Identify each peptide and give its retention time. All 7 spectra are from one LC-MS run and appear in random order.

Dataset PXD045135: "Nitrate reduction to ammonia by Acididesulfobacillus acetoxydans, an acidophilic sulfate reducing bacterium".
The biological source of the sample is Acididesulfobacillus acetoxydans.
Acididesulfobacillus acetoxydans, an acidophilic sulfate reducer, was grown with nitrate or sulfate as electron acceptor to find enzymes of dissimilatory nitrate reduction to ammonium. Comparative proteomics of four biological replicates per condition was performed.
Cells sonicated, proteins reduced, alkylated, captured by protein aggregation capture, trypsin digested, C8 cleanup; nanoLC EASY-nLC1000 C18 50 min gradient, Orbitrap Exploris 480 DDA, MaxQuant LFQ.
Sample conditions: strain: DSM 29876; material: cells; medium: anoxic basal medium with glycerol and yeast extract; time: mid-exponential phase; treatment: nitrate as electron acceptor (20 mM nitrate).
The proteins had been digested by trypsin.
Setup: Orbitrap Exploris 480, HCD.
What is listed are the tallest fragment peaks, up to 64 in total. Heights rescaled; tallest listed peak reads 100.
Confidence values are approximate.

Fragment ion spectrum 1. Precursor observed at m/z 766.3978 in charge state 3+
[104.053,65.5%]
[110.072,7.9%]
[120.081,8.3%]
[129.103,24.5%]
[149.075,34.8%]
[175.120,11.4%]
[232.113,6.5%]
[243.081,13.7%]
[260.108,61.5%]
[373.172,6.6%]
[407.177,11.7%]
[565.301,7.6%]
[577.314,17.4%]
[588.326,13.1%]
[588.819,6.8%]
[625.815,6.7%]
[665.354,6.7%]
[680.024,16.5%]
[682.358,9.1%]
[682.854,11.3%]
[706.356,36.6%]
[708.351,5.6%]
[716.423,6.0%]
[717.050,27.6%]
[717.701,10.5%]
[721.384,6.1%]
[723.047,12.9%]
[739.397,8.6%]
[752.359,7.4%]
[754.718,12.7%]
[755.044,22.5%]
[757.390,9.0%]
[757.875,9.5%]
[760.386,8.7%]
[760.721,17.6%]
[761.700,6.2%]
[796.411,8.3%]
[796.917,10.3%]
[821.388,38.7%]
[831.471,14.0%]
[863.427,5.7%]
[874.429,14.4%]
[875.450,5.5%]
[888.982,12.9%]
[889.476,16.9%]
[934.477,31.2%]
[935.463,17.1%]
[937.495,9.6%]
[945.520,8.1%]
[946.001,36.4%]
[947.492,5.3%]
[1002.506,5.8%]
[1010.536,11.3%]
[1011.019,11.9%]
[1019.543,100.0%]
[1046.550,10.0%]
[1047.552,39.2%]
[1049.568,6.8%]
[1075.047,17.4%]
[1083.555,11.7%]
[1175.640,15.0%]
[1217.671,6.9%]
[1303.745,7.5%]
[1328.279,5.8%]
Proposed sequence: MQFNDTEKKKLLDEGMLTR 0.99
Fragment ions:
imm M 104.05
imm F 120.08
y1 175.12
a2 232.11
b2-NH3 243.08
b2 260.11
b3 407.18
y5 577.31
y10(2+) 588.33
b10(2+) 625.82
y17(3+) 680.02
b11(2+) 682.36
b11(2+) M+1 682.85
y6 706.36
y12(2+) 716.42
precursor-H2O(3+) 760.39
precursor-NH3(3+) 760.72
b13(2+) 796.41
b13(2+) M+1 796.92
y7 821.39
y14(2+) 831.47
y15(2+) 888.98
y15(2+) M+1 889.48
y8 934.48
y16-NH3(2+) 937.50
y16(2+) 946.00
b17-H2O(2+) 1002.51
y17-H2O(2+) 1010.54
y17-NH3(2+) 1011.02
y17(2+) 1019.54
y9 1047.55
y18-NH3(2+) 1075.05
y18(2+) 1083.56
y10 1175.64
y11 1303.75
RT (min): 22.3

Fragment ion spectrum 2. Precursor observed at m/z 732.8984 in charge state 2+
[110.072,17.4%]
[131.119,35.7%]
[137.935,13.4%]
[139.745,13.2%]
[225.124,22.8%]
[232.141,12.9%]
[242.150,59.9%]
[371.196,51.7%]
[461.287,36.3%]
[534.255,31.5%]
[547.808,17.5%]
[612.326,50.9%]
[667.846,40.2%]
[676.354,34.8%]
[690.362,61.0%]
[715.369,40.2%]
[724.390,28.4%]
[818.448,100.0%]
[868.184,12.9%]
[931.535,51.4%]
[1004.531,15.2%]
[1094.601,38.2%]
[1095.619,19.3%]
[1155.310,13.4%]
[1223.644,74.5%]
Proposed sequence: LQEYIKNDKTGR 0.99
Fragment ions:
b2-NH3 225.12
y2 232.14
b2 242.15
b3 371.20
y4 461.29
b4 534.26
y9(2+) 547.81
y10(2+) 612.33
y11-NH3(2+) 667.85
y11(2+) 676.35
y6 690.36
precursor-NH3(2+) 724.39
y7 818.45
y8 931.54
y9 1094.60
y10 1223.64
RT (min): 6.8

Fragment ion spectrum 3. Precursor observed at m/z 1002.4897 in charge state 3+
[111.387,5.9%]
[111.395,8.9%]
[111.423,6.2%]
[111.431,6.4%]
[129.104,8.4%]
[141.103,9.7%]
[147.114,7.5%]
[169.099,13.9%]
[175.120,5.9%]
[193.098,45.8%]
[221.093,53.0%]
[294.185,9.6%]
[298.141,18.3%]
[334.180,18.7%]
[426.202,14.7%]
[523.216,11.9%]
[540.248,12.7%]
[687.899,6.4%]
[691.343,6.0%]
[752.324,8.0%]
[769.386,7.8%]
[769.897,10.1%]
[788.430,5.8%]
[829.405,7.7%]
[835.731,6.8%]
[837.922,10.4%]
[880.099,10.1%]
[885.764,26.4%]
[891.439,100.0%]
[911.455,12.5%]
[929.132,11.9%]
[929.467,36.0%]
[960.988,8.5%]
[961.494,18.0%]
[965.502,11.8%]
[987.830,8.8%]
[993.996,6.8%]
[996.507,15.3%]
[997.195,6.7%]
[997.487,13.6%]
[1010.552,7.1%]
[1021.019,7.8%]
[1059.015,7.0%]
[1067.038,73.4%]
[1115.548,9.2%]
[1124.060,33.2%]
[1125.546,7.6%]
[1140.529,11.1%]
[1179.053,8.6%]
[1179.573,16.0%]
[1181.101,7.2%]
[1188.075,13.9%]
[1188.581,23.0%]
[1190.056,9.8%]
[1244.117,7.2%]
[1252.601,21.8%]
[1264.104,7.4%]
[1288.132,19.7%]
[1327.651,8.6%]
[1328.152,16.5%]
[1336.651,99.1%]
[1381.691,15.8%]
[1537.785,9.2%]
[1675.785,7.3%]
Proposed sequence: GYLPAEQNPDVFHGVGPFDRETGEVFK 0.99
Fragment ions:
y1-H2O 129.10
int(PA-CO) 141.10
y1 147.11
int(PA) 169.10
a2 193.10
b2 221.09
y2 294.19
int(PAE) 298.14
b3 334.18
int(PAEQ) 426.20
int(PAEQN) 540.25
y12(2+) 691.34
y14(2+) 769.39
y15-NH3(2+) 829.41
y15(2+) 837.92
y24(3+) 891.44
y16(2+) 911.46
y25(3+) 929.13
y25(3+) M+1 929.47
y17(2+) 960.99
y17(2+) M+1 961.49
y8 965.50
precursor-H2O(3+) 996.51
y19(2+) 1067.04
y20-NH3(2+) 1115.55
y20(2+) 1124.06
y21-H2O(2+) 1179.05
y21-NH3(2+) 1179.57
y21(2+) 1188.08
y21(2+) M+1 1188.58
y22-NH3(2+) 1244.12
y22(2+) 1252.60
y23(2+) 1288.13
y24-H2O(2+) 1327.65
y24-NH3(2+) 1328.15
y24(2+) 1336.65
y12 1381.69
y14 1537.79
RT (min): 30.6

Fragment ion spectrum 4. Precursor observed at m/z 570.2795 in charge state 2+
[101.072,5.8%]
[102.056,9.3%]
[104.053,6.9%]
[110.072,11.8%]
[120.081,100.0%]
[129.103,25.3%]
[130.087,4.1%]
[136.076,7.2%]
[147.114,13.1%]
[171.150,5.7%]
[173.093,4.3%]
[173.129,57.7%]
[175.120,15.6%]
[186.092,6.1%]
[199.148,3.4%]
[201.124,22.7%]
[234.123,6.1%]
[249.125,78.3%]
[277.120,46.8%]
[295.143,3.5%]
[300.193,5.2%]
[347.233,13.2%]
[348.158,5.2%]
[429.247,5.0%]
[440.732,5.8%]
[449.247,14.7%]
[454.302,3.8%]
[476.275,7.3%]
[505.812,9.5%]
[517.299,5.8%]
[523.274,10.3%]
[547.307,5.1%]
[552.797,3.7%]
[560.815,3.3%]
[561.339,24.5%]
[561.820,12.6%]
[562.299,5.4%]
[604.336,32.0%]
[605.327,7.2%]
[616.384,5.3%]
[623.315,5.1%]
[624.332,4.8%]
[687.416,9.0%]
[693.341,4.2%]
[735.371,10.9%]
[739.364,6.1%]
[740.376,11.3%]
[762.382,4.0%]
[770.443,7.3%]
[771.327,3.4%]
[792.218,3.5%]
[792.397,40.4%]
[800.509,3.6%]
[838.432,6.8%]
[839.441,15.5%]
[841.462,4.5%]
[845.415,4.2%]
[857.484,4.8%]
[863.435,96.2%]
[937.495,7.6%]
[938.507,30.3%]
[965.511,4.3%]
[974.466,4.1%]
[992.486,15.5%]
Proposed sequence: FEAGMGAESIK 0.99
Fragment ions:
imm E 102.06
imm M 104.05
imm F 120.08
y1-H2O 129.10
y1-NH3 130.09
y1 147.11
int(SI-CO) 173.13
int(SI) 201.12
a2 249.13
b2 277.12
y3 347.23
b3 348.16
y4 476.28
y5 547.31
y6 604.34
y7 735.37
y8 792.40
y9-H2O 845.42
y9 863.44
y10-H2O 974.47
y10 992.49
RT (min): 16.7

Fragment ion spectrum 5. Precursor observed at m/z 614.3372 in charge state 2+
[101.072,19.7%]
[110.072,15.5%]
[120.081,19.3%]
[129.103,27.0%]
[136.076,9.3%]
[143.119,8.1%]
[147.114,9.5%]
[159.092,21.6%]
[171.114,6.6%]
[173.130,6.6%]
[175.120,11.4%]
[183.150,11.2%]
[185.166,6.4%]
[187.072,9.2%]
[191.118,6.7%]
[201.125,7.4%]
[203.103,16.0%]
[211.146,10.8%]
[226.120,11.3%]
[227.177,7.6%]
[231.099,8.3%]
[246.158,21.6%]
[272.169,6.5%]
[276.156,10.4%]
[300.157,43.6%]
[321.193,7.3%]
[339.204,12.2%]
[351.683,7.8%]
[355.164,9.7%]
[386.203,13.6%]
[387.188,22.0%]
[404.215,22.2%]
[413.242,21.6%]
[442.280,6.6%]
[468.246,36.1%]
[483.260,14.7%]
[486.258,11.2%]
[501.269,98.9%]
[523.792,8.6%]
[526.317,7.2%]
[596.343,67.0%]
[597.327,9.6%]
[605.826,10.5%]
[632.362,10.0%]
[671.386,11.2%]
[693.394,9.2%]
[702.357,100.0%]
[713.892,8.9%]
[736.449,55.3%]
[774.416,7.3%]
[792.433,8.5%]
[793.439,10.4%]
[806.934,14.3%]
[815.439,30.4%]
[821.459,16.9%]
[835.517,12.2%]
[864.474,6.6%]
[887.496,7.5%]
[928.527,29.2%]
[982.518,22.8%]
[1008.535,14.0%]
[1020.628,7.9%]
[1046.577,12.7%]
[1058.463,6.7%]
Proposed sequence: DAILLPNTSGAR 0.90
Fragment ions:
y1 175.12
b2 187.07
y2 246.16
b3 300.16
y7(2+) 351.68
b4 413.24
precursor-NH3(2+) 605.83
y7 702.36
y8 815.44
y9 928.53
b10 982.52
RT (min): 21.4

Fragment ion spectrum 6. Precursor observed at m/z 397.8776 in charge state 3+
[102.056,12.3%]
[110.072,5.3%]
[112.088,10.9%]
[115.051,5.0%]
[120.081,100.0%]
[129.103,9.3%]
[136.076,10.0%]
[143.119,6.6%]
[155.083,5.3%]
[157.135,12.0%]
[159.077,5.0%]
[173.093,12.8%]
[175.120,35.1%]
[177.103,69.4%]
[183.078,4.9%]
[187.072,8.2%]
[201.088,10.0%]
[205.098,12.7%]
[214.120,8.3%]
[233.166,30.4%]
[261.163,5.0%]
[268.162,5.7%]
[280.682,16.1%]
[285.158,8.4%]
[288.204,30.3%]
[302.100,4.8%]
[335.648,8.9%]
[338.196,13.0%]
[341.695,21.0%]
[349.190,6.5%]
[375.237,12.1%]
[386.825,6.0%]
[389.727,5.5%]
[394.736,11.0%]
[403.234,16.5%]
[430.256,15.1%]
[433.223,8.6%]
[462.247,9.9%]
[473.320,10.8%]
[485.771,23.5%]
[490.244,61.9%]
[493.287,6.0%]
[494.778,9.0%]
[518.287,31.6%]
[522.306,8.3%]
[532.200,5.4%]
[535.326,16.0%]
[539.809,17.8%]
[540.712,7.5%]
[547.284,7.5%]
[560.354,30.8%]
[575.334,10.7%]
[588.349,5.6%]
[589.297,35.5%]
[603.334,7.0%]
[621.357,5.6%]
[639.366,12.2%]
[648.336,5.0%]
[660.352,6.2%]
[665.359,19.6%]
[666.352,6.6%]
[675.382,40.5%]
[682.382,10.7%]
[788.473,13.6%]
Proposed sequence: RFEGIGEDLR 0.99
Fragment ions:
imm E 102.06
imm R-NH3 112.09
imm F 120.08
y1 175.12
y2 288.20
int(GED) 302.10
y3 403.23
b3 433.22
a4 462.25
b4 490.24
a5 575.33
y5 589.30
b5 603.33
b6 660.35
RT (min): 18.4

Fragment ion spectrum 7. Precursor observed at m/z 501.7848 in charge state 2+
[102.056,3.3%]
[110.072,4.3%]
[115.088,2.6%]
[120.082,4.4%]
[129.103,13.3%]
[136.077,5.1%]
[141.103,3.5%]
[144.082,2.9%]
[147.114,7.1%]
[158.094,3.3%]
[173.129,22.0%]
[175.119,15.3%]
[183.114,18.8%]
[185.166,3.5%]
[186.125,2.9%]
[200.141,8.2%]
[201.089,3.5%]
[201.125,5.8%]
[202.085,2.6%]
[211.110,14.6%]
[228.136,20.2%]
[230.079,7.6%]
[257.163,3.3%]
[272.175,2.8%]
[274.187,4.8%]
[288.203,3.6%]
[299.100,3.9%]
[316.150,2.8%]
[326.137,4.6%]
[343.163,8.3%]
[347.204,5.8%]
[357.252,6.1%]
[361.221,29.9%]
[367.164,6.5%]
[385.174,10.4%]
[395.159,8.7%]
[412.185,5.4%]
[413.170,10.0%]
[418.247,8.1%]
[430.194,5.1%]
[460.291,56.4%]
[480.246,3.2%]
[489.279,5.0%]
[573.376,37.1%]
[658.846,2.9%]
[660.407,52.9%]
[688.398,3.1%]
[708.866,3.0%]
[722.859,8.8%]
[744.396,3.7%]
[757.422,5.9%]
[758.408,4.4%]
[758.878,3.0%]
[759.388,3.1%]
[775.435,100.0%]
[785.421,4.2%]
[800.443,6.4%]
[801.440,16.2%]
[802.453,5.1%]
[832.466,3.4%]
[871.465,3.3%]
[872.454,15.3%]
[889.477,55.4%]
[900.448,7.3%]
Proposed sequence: LNDSLVSVR 0.99
Fragment ions:
y1-NH3 158.09
int(SL-CO) 173.13
y1 175.12
int(SL-H2O) 183.11
a2 200.14
int(SL) 201.13
int(ND-CO) 202.09
b2-NH3 211.11
b2 228.14
int(ND) 230.08
y2-NH3 257.16
y2 274.19
int(DSL) 316.15
b3-NH3 326.14
b3 343.16
y3 361.22
b4-H2O 412.19
b4-NH3 413.17
b4 430.19
y4 460.29
y5 573.38
y6 660.41
y7-H2O 757.42
y7-NH3 758.41
y7 775.44
y8-H2O 871.47
y8-NH3 872.45
y8 889.48
RT (min): 17.4